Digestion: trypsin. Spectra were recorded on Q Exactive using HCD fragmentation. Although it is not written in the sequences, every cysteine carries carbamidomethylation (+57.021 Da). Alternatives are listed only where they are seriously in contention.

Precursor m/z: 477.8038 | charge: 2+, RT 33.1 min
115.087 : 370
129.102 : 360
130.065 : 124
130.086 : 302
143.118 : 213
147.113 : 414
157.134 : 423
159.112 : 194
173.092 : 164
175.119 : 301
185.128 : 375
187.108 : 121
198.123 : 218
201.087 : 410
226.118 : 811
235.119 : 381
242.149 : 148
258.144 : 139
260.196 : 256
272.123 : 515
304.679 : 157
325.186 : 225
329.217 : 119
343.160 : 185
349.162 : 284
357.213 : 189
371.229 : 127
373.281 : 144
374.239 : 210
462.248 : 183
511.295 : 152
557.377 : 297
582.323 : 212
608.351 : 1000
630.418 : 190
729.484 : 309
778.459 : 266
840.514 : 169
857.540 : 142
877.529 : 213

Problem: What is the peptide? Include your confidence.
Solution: PQVSGIILK, near certain, 99%

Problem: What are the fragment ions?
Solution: y(1)-H2O+ at 129.102, y(1)-NH3+ at 130.086, y(1)+ at 147.113, a(2)+ at 198.123, b(2)+ at 226.118, int SGI at 258.144, y(2)+ at 260.196, b(3)+ at 325.186, int VSGI at 357.213, int SGII at 371.229, y(3)+ at 373.281, b(6)+ at 582.323, y(6)+ at 630.418, y(7)+ at 729.484, y(8)-NH3+ at 840.514, y(8)+ at 857.540